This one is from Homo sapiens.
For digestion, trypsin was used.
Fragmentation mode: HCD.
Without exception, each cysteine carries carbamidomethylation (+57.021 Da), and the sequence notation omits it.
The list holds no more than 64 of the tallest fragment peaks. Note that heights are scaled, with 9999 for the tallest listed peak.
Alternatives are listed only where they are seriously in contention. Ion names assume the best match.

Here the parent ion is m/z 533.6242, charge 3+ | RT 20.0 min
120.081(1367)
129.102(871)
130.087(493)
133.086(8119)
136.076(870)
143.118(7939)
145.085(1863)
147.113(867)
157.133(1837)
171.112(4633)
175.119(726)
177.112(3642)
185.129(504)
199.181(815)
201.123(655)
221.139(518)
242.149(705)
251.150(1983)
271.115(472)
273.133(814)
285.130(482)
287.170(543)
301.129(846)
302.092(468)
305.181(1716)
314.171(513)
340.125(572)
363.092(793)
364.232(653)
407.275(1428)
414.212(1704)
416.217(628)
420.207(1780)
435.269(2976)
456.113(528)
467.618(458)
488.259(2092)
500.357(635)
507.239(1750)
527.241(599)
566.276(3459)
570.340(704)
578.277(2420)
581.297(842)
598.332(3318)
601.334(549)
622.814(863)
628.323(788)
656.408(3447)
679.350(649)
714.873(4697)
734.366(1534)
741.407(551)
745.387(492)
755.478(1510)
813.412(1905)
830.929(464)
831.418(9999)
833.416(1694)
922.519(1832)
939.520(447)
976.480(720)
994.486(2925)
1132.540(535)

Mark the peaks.
m/z 147.11: y1+
m/z 305.18: y3+
m/z 420.21: y4+
m/z 507.24: y5+
m/z 578.28: y6+
m/z 734.37: y8+
m/z 831.42: y9+
m/z 416.22: y9++
m/z 994.49: y10+
m/z 566.28: y11++
m/z 622.81: y12++
m/z 679.35: y13++
m/z 714.87: y14++
m/z 171.11: b2+
m/z 242.15: b3+
m/z 922.52: b9+
m/z 129.10: y1-H2O+
m/z 130.09: y1-NH3+
m/z 287.17: y3-H2O+
m/z 813.41: y9-H2O+
m/z 976.48: y10-H2O+
m/z 143.12: a2+
m/z 157.13: internal-AI-CO
m/z 185.13: internal-AI
m/z 251.15: internal-LH
m/z 273.13: internal-HY-CO
m/z 301.13: internal-HY
m/z 364.23: internal-ILH
m/z 414.21: internal-LHY
m/z 435.27: internal-AILH
m/z 527.24: internal-PGVASN(deam)
m/z 136.08: imm Y

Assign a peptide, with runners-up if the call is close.
AVAILHYPGVASN(deam)GTK
Posterior probability: 99%
Could also be: none in contention

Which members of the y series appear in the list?
y1, y3, y4, y5, y6, y8, y9, y10, y11, y12, y13 and y14.